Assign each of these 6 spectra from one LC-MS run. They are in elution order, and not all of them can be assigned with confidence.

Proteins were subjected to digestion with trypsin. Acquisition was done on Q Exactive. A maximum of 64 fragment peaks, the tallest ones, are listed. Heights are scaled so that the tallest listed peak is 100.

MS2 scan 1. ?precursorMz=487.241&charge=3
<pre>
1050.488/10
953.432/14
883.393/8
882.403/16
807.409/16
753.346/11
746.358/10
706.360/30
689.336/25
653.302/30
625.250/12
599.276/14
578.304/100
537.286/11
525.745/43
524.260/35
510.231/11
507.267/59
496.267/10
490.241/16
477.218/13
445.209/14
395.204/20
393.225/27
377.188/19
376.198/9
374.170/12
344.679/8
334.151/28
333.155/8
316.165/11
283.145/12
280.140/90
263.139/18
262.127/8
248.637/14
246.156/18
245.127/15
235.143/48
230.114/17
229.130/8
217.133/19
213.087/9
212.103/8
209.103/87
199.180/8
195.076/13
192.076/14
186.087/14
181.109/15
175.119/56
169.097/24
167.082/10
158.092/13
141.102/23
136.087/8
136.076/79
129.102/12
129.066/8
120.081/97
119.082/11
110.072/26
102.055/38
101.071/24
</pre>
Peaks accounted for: 175.119 y1 +R | 246.156 y2 +A | 393.225 y3 +F | 507.267 y4 +N | 578.304 y5 +A | 706.360 y6 +Q | 807.409 y7 +T | 209.103 b2 +AH | 280.140 b3 +A | 377.188 b4 +P | 524.260 b5 +F | 653.302 b6 +E | 882.403 b8 +TQ | 158.092 y1-17 | 229.130 y2-17 | 376.198 y3-17 | 490.241 y4-17 | 689.336 y6-17 | 395.204 y7-18^2 | 262.127 b3-18 | 599.276 b11-17^2 | 181.109 a2 | 496.267 a5 | 141.102 int(AP-28) | 169.097 int(AP) | 186.087 int(AN) | 212.103 int(TQ-18) | 217.133 int(PF-28) | 230.114 int(TQ) | 245.127 int(PF) | 316.165 int(APF) | 333.155 int(ANF) | 374.170 int(PFE) | 445.209 int(APFE) | 101.071 immonium Q | 102.055 immonium E | 110.072 immonium H | 120.081 immonium F
Shortlist:
  AHAPFETQANFAR	99%
Mods: none
Molecular formula: C65H94N20O19
Calculated monoisotopic mass: 1458.7004 Da
Share of listed intensity explained: 71%
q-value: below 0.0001
Precursor neutral mass: 1458.701 Da
Residues whose order the peaks leave open: A1-H2

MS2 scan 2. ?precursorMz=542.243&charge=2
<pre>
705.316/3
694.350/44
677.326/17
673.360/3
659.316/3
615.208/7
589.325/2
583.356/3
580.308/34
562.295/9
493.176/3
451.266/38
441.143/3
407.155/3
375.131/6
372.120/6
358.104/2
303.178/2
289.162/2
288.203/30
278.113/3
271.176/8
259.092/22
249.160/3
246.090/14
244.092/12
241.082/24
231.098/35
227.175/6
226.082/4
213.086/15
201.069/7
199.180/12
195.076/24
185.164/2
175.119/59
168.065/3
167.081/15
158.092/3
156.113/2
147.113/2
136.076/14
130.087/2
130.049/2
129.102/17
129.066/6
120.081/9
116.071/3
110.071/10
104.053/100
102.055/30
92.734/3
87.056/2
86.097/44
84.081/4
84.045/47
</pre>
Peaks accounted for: 175.119 y1 +R | 288.203 y2 +L | 451.266 y3 +Y | 580.308 y4 +E | 694.350 y5 +N | 259.092 b2 +EE | 158.092 y1-17 | 271.176 y2-17 | 562.295 y4-18 | 677.326 y5-17 | 241.082 b2-18 | 372.120 b3-18 | 615.208 b5-18 | 102.055 a1 | 231.098 a2 | 226.082 int(NE-18) | 244.092 int(NE) | 246.090 int(MN) | 375.131 int(EMN) | 407.155 int(NEY) | 84.045 immonium E-18 | 86.097 immonium L/I | 87.056 immonium N | 104.053 immonium M | 136.076 immonium Y
Shortlist:
  EEMNEYLR	99%
Mods: none
Molecular formula: C45H70N12O17S
Calculated monoisotopic mass: 1082.4703 Da
Share of listed intensity explained: 77%
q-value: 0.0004
Precursor neutral mass: 1082.471 Da
Residues whose order the peaks leave open: none

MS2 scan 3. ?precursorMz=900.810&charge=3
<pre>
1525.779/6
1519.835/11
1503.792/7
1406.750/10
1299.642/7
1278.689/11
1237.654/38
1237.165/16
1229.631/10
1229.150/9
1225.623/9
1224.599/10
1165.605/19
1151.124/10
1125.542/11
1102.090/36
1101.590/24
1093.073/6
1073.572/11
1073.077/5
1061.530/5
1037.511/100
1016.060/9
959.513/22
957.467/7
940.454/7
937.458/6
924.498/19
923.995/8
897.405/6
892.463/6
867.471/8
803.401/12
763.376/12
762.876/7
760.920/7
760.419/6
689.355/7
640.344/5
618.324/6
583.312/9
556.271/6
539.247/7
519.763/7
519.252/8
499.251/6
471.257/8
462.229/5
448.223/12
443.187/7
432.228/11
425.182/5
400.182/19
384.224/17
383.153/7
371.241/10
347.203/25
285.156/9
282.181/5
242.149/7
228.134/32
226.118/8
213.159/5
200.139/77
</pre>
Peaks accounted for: 347.203 y3 +TAR | 462.229 y4 +D | 618.324 y6 +GV | 689.355 y7 +A | 803.401 y8 +N | 940.454 y9 +H | 1037.511 y10 +P | 1165.605 y11 +K | 583.312 y11^2 | 1278.689 y12 +L | 1406.750 y13 +Q | 1519.835 y14 +L | 760.419 y14^2 | 923.995 y17^2 +NNV | 959.513 y18^2 +A | 1016.060 y19^2 +L | 1073.077 y20^2 +N | 1101.590 y21^2 +G | 1151.124 y22^2 +V | 228.134 b2 +NI | 285.156 b3 +G | 400.182 b4 +D | 499.251 b5 +V | 556.271 b6 +G | 1093.073 y21-17^2 | 383.153 b4-17 | 539.247 b6-17 | 200.139 a2 | 471.257 a5 | 213.159 int(VL) | 242.149 int(LQ) | 384.224 int(VGNL) | 760.920 y14^2 isotope | 1073.572 y20^2 isotope | 1102.090 y21^2 isotope
Shortlist:
  NIGDVGNLANNVLQLKPHNAGVDTAR	99%
Mods: none
Molecular formula: C114H190N38O38
Calculated monoisotopic mass: 2699.4103 Da
Share of listed intensity explained: 67%
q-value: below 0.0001
Precursor neutral mass: 2699.408 Da
Residues whose order the peaks leave open: N1-I2, N10-V12, G21-V22, T24-R26

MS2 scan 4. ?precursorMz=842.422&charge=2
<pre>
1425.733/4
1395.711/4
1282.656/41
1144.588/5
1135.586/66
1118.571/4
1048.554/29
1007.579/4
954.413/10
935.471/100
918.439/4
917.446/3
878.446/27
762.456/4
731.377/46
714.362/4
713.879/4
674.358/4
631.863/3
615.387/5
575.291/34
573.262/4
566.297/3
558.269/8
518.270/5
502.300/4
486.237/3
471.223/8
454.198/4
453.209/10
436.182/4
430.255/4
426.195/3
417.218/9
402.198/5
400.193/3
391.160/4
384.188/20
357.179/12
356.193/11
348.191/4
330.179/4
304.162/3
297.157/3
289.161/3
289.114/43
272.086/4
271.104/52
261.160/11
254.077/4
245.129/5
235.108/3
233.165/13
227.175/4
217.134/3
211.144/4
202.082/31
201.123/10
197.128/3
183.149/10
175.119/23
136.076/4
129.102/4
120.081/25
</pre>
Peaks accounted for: 175.119 y1 +R | 289.161 y2 +N | 417.218 y3 +Q | 518.270 y4 +T | 575.291 y5 +G | 674.358 y6 +V | 731.377 y7 +G | 878.446 y8 +F | 935.471 y9 +G | 1048.554 y10 +L | 1135.586 y11 +S | 1282.656 y12 +F | 202.082 b2 +SN | 289.114 b3 +S | 402.198 b4 +L | 400.193 y3-17 | 558.269 y5-17 | 918.439 y9-17 | 271.104 b3-18 | 272.086 b3-17 | 384.188 b4-18 | 201.123 int(SL) | 233.165 int(LF-28) | 235.108 int(FS) | 261.160 int(LF) | 330.179 int(SLF-18) | 348.191 int(SLF) | 120.081 immonium F
Shortlist:
  SNSLFSLGFGVGTQNR	90%
Mods: none
Molecular formula: C73H114N22O24
Calculated monoisotopic mass: 1682.8376 Da
Share of listed intensity explained: 78%
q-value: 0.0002
Precursor neutral mass: 1682.829 Da
Residues whose order the peaks leave open: S1-N2

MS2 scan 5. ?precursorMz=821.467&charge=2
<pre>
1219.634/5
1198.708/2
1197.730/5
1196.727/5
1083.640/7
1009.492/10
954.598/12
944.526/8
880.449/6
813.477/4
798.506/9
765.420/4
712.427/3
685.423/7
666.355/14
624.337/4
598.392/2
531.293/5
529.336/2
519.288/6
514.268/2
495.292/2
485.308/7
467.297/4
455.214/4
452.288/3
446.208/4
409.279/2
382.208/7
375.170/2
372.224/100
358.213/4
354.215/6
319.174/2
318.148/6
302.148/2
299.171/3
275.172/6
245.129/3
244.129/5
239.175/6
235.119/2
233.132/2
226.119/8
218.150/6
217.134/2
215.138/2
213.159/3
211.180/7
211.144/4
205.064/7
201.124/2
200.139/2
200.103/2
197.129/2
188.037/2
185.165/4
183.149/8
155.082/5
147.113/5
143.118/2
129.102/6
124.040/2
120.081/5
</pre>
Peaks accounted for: 147.113 y1 +K | 218.150 y2 +A | 275.172 y3 +G | 372.224 y4 +P | 485.308 y5 +I | 598.392 y6 +L | 685.423 y7 +S | 798.506 y8 +L | 954.598 y10 +GV | 1083.640 y11 +E | 1196.727 y12 +L | 299.171 b4 | 446.208 b5 +M[+15.9949] | 129.102 y1-18 | 200.139 y2-18 | 201.124 y2-17 | 354.215 y4-18 | 382.208 b5-64 | 495.292 b6-64 | 624.337 b7-64 | 155.082 int(PG) | 183.149 int(IP-28) | 185.165 int(VL-28) | 205.064 int(GM[+15.9949]) | 211.144 int(IP) | 213.159 int(VL) | 226.119 int(PGA) | 318.148 int(IGM[+15.9949]) | 375.170 int(GIGM[+15.9949]) | 1197.730 y12 isotope
Shortlist:
  AGIGM[+15.9949]LEGVLSLIPGAK	99%
Mods: oxidation on M5
Molecular formula: C73H128N18O22S
Calculated monoisotopic mass: 1640.9171 Da
Share of listed intensity explained: 66%
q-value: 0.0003
Precursor neutral mass: 1640.919 Da
Residues whose order the peaks leave open: A1-G4, G8-V9

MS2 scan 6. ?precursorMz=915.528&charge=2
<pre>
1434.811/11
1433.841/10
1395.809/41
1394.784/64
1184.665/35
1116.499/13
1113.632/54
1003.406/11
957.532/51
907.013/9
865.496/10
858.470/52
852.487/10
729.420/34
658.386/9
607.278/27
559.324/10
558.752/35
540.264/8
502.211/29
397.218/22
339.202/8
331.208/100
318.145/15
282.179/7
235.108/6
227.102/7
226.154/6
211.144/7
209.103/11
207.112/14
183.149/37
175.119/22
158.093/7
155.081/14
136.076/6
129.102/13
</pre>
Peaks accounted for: 397.218 y4 | 865.496 y10 | 226.154 b2 +KP | 852.487 b8 | 1433.841 b15 | 729.420 y16-18^2 | 907.013 precursor-17^2
Shortlist:
  KPEELALAIAAAIAAHAGL	60%
  something else	40%
Precursor neutral mass: 1829.041 Da